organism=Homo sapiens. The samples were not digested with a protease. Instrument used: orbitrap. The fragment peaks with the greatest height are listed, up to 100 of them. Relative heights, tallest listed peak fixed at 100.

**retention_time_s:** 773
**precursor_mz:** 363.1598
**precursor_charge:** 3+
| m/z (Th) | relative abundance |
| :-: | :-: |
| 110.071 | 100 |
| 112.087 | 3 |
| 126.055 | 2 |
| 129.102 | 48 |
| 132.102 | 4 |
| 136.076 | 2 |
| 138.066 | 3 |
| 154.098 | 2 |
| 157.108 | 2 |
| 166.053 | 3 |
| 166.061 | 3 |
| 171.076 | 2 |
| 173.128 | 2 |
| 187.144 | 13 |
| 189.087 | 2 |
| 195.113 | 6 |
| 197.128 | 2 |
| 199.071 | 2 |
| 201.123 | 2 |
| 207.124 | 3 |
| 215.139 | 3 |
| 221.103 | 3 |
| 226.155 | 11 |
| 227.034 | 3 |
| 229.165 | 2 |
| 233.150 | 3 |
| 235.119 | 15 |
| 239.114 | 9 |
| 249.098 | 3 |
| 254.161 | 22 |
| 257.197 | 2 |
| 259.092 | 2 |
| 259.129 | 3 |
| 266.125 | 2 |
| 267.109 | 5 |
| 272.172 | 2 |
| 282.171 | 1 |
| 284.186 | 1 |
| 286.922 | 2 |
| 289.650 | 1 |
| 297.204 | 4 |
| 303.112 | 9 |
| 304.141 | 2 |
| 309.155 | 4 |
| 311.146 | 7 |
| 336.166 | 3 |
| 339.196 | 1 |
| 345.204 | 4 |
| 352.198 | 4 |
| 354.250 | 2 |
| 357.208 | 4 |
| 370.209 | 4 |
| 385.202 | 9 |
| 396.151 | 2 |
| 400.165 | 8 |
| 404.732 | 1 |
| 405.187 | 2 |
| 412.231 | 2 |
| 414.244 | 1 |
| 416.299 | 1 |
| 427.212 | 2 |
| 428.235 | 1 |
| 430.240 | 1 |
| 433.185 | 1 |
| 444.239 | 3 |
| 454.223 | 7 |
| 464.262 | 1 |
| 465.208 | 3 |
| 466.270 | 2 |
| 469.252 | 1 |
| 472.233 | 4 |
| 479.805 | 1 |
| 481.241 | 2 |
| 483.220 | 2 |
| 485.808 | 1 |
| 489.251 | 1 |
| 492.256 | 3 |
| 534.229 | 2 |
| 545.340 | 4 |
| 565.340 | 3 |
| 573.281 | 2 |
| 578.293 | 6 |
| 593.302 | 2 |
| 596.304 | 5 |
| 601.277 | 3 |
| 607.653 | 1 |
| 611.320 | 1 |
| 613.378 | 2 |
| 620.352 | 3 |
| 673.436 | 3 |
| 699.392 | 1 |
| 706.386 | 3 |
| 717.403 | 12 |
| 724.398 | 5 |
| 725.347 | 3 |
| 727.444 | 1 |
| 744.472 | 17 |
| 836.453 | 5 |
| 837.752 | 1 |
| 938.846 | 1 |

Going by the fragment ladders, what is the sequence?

In neutral form, the 3+ precursor at m/z 363.1598 has a mass of 1086.458 Da.

Reading the y ions from the C-terminus, with water plus a proton (19.018) as the start:
y1 166.053: +147.035 = M(+15.99)
y2 303.112: +137.059 = H
y3 400.165: +97.053 = P
From the last y ion up to MH+: 687.30 = residues not identified by this step

From a start of one proton (1.007), the b ions read from the N-terminal end:
b2 254.161: +253.154 = maybe P + R; order not shown
b3 385.202: +131.041 = M
b4 472.233: +87.031 = S
b5 601.277: +129.044 = E

Between the cleavages of b 601.277 and y 400.165, by the precursor mass: 87.03 = S

Partial sequence: (253.154 Da)MSESPHM(+15.99).

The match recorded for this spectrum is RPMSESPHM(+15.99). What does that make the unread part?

Gap 253.154 -> RP (253.154)
Calculated mass 1086.459 Da; observed 1086.458 Da.

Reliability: 0.99
Identified fragments:
- 166.053: y1 +M(+15.99)
- 303.112: y2 +H
- 400.165: y3 +P
- 254.161: b2 +RP
- 385.202: b3 +M
- 472.233: b4 +S
- 601.277: b5 +E
- 239.114: y2-CH4SO
- 336.166: y3-CH4SO
- 454.223: b4-H2O
- 357.208: a3
- 444.239: a4
- 573.281: a5
- 110.071: immonium H
- 112.087: immonium R-NH3